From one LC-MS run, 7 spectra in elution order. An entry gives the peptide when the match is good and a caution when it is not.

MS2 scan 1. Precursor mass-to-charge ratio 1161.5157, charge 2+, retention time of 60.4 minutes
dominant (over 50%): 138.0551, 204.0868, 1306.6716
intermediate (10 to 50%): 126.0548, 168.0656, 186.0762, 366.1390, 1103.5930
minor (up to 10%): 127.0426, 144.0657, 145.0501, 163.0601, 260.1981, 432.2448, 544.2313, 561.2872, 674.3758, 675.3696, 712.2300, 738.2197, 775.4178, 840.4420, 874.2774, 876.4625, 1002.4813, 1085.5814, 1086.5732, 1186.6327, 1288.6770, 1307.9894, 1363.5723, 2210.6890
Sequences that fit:
1. LN(+1216.42)TTLEGDLK selected as M+2 - 90%
Calculated mass: 2319.0099 Da; Bond coverage: 6 of 9; Observed mass: 2321.017 Da (M+2 peak)
Marked peaks: y2+ at 260.1981, y4+ at 432.2448, y5+ at 561.2872, y6+ at 674.3758, y7+ at 775.4178, y8+ at 876.4625, ox HexNAc fragment at 138.0551, ox HexNAc fragment at 144.0657, ox HexNAc-2H2O at 168.0656, ox HexNAc-H2O at 186.0762, ox HexNAc at 204.0868, ox HexHexNAc at 366.1390, Y0+ at 1103.5930, Y1+ at 1306.6716

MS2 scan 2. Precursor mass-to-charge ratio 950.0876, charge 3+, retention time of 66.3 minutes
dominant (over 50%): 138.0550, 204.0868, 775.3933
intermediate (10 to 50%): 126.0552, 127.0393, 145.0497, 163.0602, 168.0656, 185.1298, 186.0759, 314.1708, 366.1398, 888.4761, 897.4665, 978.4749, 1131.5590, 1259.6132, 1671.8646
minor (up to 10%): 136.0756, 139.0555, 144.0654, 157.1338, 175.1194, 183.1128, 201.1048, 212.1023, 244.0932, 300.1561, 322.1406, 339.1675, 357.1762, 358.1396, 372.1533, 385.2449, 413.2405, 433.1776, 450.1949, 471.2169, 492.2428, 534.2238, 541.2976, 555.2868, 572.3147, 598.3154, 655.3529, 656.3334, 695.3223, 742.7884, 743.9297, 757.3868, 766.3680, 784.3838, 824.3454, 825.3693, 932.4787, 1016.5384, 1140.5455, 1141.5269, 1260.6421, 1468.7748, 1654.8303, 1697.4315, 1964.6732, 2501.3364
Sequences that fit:
1. LAEVQDQIPSVN(+1378.48)R selected as M+1 - 90%
Calculated mass: 2846.2438 Da; Bond coverage: 7 of 12; Observed mass: 2847.241 Da (M+1 peak)
Marked peaks: y1+ at 175.1194, y5+ at 572.3147, b2+ at 185.1298, b3+ at 314.1708, b4+ at 413.2405, b5+ at 541.2976, b7+ at 784.3838, b8+ at 897.4665, y5-NH3+ at 555.2868, b7-H2O+ at 766.3680, a2+ at 157.1338, a4+ at 385.2449, ox HexNAc fragment at 138.0550, ox HexNAc fragment at 144.0654, ox HexNAc-2H2O at 168.0656, ox HexNAc-H2O at 186.0759, ox HexNAc at 204.0868, ox HexHexNAc at 366.1398, Y0+ at 1468.7748, Y1+ at 1671.8646, int. QD at 244.0932, int. AEV at 300.1561, int. EVQ-H2O at 339.1675, int. EVQ at 357.1762, int. QDQ at 372.1533, int. VQDQ at 471.2169

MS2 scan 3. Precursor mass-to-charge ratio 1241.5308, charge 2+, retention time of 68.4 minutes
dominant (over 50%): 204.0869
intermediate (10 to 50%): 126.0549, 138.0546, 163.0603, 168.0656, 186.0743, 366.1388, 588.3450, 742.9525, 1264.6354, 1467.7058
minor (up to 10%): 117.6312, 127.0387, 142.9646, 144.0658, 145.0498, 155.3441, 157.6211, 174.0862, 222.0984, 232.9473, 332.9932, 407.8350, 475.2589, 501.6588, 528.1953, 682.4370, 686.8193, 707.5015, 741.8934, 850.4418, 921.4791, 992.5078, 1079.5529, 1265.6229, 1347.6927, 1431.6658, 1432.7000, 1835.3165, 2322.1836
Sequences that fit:
1. N(+1216.42)ASAAFDISVNR selected as M+1 - 90%
Calculated mass: 2480.0436 Da; Bond coverage: 6 of 11; Observed mass: 2481.047 Da (M+1 peak)
Marked peaks: y4+ at 475.2589, y5+ at 588.3450, y7+ at 850.4418, y8+ at 921.4791, y9+ at 992.5078, y10+ at 1079.5529, ox HexNAc fragment at 138.0546, ox HexNAc fragment at 144.0658, ox HexNAc-2H2O at 168.0656, ox HexNAc-H2O at 186.0743, ox HexNAc at 204.0869, ox HexHexNAc at 366.1388, ox Hex2HexNAc at 528.1953, Y0+ at 1264.6354, Y1+ at 1467.7058

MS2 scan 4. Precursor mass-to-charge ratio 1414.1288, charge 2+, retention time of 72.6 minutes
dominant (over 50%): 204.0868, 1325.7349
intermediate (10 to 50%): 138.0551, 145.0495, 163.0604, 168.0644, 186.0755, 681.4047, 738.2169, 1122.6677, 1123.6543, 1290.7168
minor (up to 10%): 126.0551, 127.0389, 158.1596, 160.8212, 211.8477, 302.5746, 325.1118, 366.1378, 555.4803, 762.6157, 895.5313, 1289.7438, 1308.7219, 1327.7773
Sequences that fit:
1. N(+1702.58)LTIPAAGPIR selected as M+2 - 90%
Calculated mass: 2824.2370 Da; Bond coverage: 2 of 10; Observed mass: 2826.243 Da (M+2 peak)
Marked peaks: y9+ at 895.5313, b7+ at 681.4047, ox HexNAc fragment at 138.0551, ox HexNAc-2H2O at 168.0644, ox HexNAc-H2O at 186.0755, ox HexNAc at 204.0868, ox HexHexNAc at 366.1378, Y0+ at 1122.6677, Y1+ at 1325.7349

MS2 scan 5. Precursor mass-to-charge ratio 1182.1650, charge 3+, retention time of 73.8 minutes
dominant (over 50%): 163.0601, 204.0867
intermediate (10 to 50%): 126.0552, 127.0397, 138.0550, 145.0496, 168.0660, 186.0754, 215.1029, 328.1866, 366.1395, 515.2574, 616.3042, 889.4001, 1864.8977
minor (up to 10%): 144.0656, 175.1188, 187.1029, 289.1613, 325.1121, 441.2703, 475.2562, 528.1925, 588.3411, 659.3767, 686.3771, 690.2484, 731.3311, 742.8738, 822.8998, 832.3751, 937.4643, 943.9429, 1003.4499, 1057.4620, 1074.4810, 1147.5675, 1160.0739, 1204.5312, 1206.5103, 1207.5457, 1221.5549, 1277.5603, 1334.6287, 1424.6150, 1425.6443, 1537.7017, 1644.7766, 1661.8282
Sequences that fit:
1. DVIIFANGTDTPENR with an N-glycan of about 1882 Da, composition not settled, taking the precursor as the M+1 isotope peak - 90%
Observed mass: 3543.473 Da
Marked peaks: y1+ at 175.1188, y2+ at 289.1613, y4+ at 515.2574, y5+ at 616.3042, y6+ at 731.3311, y7+ at 832.3751, y8+ at 889.4001, y9+ at 1003.4499, y10+ at 1074.4810, y11+ at 1221.5549, y12+ at 1334.6287, b2+ at 215.1029, b3+ at 328.1866, b4+ at 441.2703, b5+ at 588.3411, b6+ at 659.3767, b11+ at 1147.5675, y10-NH3+ at 1057.4620, y11-NH3+ at 1204.5312, ox HexNAc fragment at 138.0550, ox HexNAc fragment at 144.0656, ox HexNAc-2H2O at 168.0660, ox HexNAc-H2O at 186.0754, ox HexNAc at 204.0867, ox HexHexNAc at 366.1395, ox Hex2HexNAc at 528.1925, Y5++ at 1277.5603, Y1+ at 1864.8977

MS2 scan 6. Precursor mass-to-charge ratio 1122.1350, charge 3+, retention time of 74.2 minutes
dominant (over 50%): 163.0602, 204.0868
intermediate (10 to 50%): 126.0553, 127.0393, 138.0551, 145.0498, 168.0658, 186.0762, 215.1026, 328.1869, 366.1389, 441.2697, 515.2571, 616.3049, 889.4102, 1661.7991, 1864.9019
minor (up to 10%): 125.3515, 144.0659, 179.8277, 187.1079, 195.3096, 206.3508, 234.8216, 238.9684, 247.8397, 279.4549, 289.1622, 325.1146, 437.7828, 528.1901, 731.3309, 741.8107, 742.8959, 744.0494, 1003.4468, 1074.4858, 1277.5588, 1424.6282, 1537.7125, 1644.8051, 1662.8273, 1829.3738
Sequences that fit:
1. DVIIFAN(+1702.58)GTDTPENR - 90%
Calculated mass: 3363.3870 Da; Bond coverage: 9 of 14; Observed mass: 3363.383 Da
Marked peaks: y2+ at 289.1622, y4+ at 515.2571, y5+ at 616.3049, y6+ at 731.3309, y9+ at 1003.4468, y10+ at 1074.4858, b2+ at 215.1026, b3+ at 328.1869, b4+ at 441.2697, a2+ at 187.1079, ox HexNAc fragment at 138.0551, ox HexNAc fragment at 144.0659, ox HexNAc-2H2O at 168.0658, ox HexNAc-H2O at 186.0762, ox HexNAc at 204.0868, ox HexHexNAc at 366.1389, ox Hex2HexNAc at 528.1901, Y5++ at 1277.5588, Y0+ at 1661.7991, Y1+ at 1864.9019

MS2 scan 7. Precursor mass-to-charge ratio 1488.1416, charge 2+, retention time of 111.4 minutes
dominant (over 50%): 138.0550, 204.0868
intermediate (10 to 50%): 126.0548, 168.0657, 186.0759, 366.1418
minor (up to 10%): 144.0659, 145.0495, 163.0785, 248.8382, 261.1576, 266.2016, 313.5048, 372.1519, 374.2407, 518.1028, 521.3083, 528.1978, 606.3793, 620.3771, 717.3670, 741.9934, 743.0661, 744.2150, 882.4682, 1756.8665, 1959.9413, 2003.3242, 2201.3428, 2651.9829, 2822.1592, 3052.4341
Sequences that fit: none found
Observed mass: 2974.269 Da

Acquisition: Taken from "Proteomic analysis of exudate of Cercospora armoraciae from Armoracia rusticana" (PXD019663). The sample analysed here came from Cercospora armoraciae. This study characterises the proteins in droplet exudate produced by the horseradish leaf spot pathogen Cercospora armoraciae grown on potato dextrose agar, to explore the exudate's possible role in virulence. A single pooled exudate sample was analysed by shotgun proteomics, with no comparison groups. Exudate collected after 20 days on PDA; cold acetone precipitation, urea/SDS solubilisation, DTT/iodoacetamide, filter-aided trypsin digestion; nano-LC C18 120 min gradient on Q Exactive, data-dependent HCD MS/MS, label-free. Sample details: material: hyphal exudate droplets; medium: potato dextrose agar; time: 20 days growth. Digest: trypsin. Spectra were acquired on Orbitrap Fusion Lumos.